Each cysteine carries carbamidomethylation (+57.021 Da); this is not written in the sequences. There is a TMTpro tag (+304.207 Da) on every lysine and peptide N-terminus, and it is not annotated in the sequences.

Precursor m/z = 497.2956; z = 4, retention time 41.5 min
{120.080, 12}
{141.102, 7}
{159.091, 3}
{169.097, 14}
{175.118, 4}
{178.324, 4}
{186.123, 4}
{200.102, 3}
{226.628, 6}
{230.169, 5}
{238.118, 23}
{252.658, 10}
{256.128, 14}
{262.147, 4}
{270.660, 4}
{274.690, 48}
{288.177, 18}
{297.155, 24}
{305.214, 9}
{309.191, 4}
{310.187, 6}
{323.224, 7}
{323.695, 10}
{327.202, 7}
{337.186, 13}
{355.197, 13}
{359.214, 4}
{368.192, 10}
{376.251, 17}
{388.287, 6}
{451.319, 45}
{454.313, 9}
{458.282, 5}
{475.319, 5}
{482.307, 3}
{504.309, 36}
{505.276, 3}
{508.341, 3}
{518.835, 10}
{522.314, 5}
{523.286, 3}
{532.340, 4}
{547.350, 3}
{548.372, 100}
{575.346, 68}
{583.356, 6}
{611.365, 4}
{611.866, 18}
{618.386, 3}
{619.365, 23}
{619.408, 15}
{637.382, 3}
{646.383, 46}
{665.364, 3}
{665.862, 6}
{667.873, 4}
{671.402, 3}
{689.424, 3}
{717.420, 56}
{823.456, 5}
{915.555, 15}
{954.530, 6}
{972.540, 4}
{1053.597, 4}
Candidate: AQAAAPASVPAQAPK
Confidence: near certain, 99%
Monoisotopic mass: 1985.1555 Da
Error: -1.1 ppm
Explained intensity: 70%
Bond coverage: 10 of 14
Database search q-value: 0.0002
From protein: Large ribosomal subunit protein eL29 (RPL29, P47914)
Location: 135-149
Protein's organism: Homo sapiens
Peaks accounted for: 141.10 = internal AP-28 | 169.10 = internal AP | 200.10 = internal QA | 238.12 = internal PAS-18 | 256.13 = internal PAS | 274.69 = y2^2+ | 297.16 = internal PAQ | 305.21 = tag ion | 355.20 = internal PASV | 368.19 = internal PAQA | 376.25 = b1 | 451.32 = y1 | 458.28 = y6^2+ | 504.31 = b2 | 523.29 = internal PASVPA | 547.35 = a3 | 548.37 = y2 | 575.35 = b3 | 618.39 = a4 | 619.41 = y3 | 646.38 = b4 | 689.42 = a5 | 717.42 = b5 | 915.56 = y6 | 954.53 = b8-18 | 972.54 = b8 | 1053.60 = b9-18

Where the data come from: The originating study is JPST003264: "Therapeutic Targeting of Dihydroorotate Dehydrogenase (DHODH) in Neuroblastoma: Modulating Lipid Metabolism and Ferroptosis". Sample: Homo sapiens. Conditions of this sample: strain: SK-N-BE(2)C; material: cells; medium: DMEM with 10% fetal bovine serum; mixed conditions: Regorafenib vs DMSO vehicle, DHODH shRNA knockdown vs LacZ control; fraction: fraction 7. Proteins were subjected to digestion with trypsin. Spectra were acquired by HCD fragmentation; the instrument was Orbitrap Fusion Lumos.